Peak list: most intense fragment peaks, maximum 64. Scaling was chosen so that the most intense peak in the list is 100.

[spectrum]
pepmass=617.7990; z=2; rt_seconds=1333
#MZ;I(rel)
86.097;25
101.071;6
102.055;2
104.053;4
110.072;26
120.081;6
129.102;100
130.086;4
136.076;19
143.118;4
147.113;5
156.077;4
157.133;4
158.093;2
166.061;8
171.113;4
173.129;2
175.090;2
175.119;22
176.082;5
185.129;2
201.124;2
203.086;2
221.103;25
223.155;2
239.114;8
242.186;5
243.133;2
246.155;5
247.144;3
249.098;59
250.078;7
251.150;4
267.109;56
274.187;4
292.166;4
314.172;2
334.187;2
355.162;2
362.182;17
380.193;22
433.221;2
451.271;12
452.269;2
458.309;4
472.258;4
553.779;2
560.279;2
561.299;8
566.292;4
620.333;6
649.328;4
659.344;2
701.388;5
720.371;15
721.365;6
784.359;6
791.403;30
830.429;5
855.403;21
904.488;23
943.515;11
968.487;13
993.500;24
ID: EHLAAM(ox)DYLR - 99%
Modified residues: oxidation on M6; Molecular formula: C53H83N15O17S; Bonds covered: 6 of 9; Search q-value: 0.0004
Fragment annotation: 249.098 b2-H2O, 267.109 b2, 791.403 y7-CH4SO, 110.072 Imm-H, 86.097 Imm-L/I, 904.488 y8-CH4SO, 175.119 y1, 380.193 b3, 855.403 y7, 136.076 Imm-Y, 362.182 b3-H2O, 720.371 y6-CH4SO, 968.487 y8, 451.271 y3, 239.114 a2, 784.359 y6, 251.150 int(HL), 157.133 int(LA-CO), 104.053 Imm-M, 649.328 y5-CH4SO, 566.292 y4, 223.155 int(HL-CO), 433.221 b4-H2O, 158.093 y1-NH3, 102.055 a1, 185.129 int(LA)

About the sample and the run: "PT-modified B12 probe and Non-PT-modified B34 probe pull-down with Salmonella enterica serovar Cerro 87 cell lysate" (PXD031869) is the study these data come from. Species: Salmonella enterica subsp. enterica serovar Cerro. Sample conditions: strain: Cerro 87; material: cell lysate pull-down; medium: LB; treatment: PT-modified DNA probe B12 pull-down. Cleavage enzyme: trypsin. Acquired on Q Exactive.